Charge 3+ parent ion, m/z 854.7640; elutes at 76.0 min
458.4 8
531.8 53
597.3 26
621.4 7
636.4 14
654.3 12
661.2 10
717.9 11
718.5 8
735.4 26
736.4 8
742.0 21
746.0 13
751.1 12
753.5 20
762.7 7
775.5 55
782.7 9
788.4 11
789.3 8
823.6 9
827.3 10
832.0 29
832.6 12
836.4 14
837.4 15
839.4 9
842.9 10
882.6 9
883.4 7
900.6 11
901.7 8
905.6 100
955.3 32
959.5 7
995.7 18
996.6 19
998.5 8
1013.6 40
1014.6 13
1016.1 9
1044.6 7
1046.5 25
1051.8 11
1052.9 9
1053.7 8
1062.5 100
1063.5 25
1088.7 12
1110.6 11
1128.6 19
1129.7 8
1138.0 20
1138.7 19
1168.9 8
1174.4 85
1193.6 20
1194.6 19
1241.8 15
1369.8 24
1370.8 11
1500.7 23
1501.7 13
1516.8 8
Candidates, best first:
1) NTPLDIVFLDIQMPGM[Oxidation]DGMAVLR 0.65
2) NTPLDIVFLDIQMPGMDGM[Oxidation]AVLR 0.20
Fragment ions (top candidate):
| m/z | ion |
|---|---|
| 458.4 | y4 |
| 531.8 | y10 2+ |
| 597.3 | y11 2+ |
| 621.4 | b11 2+ |
| 636.4 | b6-H2O |
| 654.3 | b6 |
| 661.2 | y12 2+ |
| 717.9 | y13 2+ |
| 735.4 | b7-H2O |
| 742.0 | b13-H2O 2+ |
| 751.1 | b13 2+ |
| 753.5 | b7 |
| 775.5 | y14 2+ |
| 832.0 | y15 2+ |
| 900.6 | b8 |
| 905.6 | y16 2+ |
| 955.3 | y17 2+ |
| 996.6 | b9-NH3 |
| 1013.6 | b9 |
| 1014.6 | b9 isotope |
| 1062.5 | y10 |
| 1063.5 | y10 isotope |
| 1088.7 | b20 2+ |
| 1110.6 | b10-H2O |
| 1128.6 | b10 |
| 1129.7 | b10 isotope |
| 1138.0 | b21 2+ |
| 1174.4 | y21 2+ |
| 1193.6 | y11 |
| 1241.8 | b11 |
| 1369.8 | b12 |
| 1370.8 | b12 isotope |
| 1500.7 | b13 |
| 1501.7 | b13 isotope |

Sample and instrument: Conditions of this sample: run type: fraction series; organism: Methanosaeta and Candidatus Velamenicoccus archaeovorus (enrichment culture); material: cells; medium: methanogenic medium with limonene as carbon source; fraction: gel slice 10. Protease for the digest: trypsin. Mass spectrometer: LTQ Orbitrap Velos. Fragmentation method: CID. The fragment scans are low resolution (about ±0.5 m/z).